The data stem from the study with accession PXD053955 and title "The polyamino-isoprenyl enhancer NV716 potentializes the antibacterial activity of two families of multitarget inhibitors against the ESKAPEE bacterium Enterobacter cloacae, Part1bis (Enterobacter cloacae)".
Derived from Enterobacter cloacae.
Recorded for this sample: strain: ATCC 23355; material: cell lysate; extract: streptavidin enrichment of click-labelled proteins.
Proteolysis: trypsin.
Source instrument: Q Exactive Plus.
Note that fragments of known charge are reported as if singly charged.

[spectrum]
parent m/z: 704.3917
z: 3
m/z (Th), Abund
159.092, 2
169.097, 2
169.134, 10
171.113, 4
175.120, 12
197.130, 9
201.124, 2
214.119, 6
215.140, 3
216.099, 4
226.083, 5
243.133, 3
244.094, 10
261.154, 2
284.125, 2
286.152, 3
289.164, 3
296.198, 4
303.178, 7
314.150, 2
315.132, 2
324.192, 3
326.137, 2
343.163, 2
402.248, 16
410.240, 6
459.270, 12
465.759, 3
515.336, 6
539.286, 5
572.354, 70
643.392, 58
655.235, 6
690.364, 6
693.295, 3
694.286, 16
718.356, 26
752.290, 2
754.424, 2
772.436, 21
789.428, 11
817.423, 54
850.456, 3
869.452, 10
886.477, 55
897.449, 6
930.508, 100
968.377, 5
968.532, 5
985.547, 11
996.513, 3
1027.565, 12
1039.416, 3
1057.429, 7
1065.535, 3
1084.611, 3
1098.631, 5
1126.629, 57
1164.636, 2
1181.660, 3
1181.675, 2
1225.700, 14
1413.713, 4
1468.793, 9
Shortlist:
1. (pyro)-QVLEQHVLPVVNEAGLVQR (99%)
Molecular formula: C94H155N27O28
Mass error: -0.1 ppm
Intensity explained: 87%
From protein: SEC-C domain-containing protein (HWQ14_16325, A0A7H8UI14)
Position in protein: 825-843
Taxon: Enterobacter cloacae
Order taken from the database: Q1-L3, E4-H6
Identified fragments: int(PV-CO) 169.134, int(GL) 171.113, y(1) 175.120, int(PV) 197.130, int(VN) 214.119, int(LE-CO) 215.140, int(NE-CO) 216.099, int(NE-H2O) 226.083, int(LE) 243.133, int(NE) 244.094, y(2)-NH3 286.152, a(3) 296.198, y(2) 303.178, int(NEA) 315.132, b(3) 324.192, int(VNE) 343.163, y(3) 402.248, int(PVVN) 410.240, b(8)²⁺ 465.759, y(4) 515.336, int(PVVNE) 539.286, y(5) 572.354, y(6) 643.392, a(6) 690.364, b(6) 718.356, y(7)-H2O 754.424, y(7) 772.436, a(7) 789.428, b(7) 817.423, y(8)-NH3 869.452, y(8) 886.477, b(8) 930.508, y(9) 985.547, b(9) 1027.565, y(10) 1084.611, a(10) 1098.631, b(10) 1126.629, y(11)-NH3 1164.636, y(11) 1181.660, b(11) 1225.700, b(13) 1468.793